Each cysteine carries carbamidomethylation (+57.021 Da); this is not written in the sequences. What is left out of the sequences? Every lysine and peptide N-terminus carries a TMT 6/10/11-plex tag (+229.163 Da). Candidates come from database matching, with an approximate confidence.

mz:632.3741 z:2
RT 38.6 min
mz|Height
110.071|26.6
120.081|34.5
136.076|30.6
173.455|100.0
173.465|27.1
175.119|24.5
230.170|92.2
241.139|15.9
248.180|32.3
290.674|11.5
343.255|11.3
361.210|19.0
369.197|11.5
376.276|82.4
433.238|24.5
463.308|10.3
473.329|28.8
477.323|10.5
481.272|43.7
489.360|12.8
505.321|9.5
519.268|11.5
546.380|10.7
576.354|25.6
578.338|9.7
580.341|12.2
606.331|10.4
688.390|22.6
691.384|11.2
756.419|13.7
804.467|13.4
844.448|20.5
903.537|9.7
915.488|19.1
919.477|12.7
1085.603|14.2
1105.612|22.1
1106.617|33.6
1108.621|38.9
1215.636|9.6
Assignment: MVLDAEK, probability 99%
PTMs: only the fixed ones | Calculated monoisotopic mass: 1262.7310 Da | Error: +2.1 ppm | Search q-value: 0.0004 | Order taken from the database: none
Explained peaks:
230.170 → intact tag
361.210 → b1
376.276 → y1
505.321 → y2
576.354 → y3
688.390 → b4
691.384 → y4
804.467 → y5
903.537 → y6

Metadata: Material from Homo sapiens was analysed. Sample details: material: sperm from semen; clinical group: normal. Digestion enzyme: trypsin. How were the spectra acquired? On Orbitrap Fusion, using HCD.